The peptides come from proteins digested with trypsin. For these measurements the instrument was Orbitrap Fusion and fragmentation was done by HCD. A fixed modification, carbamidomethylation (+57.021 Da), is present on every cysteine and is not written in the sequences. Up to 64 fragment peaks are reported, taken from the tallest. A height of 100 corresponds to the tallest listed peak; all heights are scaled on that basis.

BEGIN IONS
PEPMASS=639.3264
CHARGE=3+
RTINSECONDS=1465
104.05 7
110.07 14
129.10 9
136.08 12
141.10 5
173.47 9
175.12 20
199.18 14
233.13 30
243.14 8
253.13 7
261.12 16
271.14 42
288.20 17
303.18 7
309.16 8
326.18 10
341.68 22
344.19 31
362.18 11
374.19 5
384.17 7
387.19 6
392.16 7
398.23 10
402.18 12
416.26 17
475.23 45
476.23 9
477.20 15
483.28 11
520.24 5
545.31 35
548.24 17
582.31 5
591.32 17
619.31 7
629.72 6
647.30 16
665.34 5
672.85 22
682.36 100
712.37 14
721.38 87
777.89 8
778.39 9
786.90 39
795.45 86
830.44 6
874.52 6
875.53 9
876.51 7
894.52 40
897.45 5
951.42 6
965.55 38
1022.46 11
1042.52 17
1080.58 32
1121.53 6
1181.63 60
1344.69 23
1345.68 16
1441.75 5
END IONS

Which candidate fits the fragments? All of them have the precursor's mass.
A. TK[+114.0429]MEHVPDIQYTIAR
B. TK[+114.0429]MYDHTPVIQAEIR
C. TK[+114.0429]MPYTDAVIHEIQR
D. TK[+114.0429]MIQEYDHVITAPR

Choice C (TK[+114.0429]MPYTDAVIHEIQR). Totals of matched b and y ions: 7 for A, 7 for B, 24 for C and 6 for D.

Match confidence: confident
Annotation:
* 104.05 = immonium M
* 110.07 = immonium H
* 136.08 = immonium Y
* 175.12 = y1
* 233.13 = PY-CO internal
* 261.12 = PY internal
* 303.18 = y2
* 326.18 = b2-H2O
* 341.68 = y5++
* 344.19 = b2
* 374.19 = K[+114.0429]M internal
* 387.19 = TDAV internal
* 392.16 = MPY internal
* 398.23 = y6++
* 416.26 = y3
* 475.23 = b3
* 477.20 = PYTD internal
* 483.28 = y8++
* 545.31 = y4
* 548.24 = PYTDA internal
* 582.31 = y10-H2O++
* 591.32 = y10++
* 647.30 = PYTDAV internal
* 665.34 = y5-NH3
* 672.85 = y11++
* 682.36 = y5
* 712.37 = y12-H2O++
* 721.38 = y12++
* 777.89 = y13-H2O++
* 778.39 = y13-NH3++
* 786.90 = y13++
* 795.45 = y6
* 876.51 = y7-H2O
* 894.52 = y7
* 951.42 = b7
* 965.55 = y8
* 1022.46 = b8
* 1080.58 = y9
* 1121.53 = b9
* 1181.63 = y10
* 1344.69 = y11
* 1441.75 = y12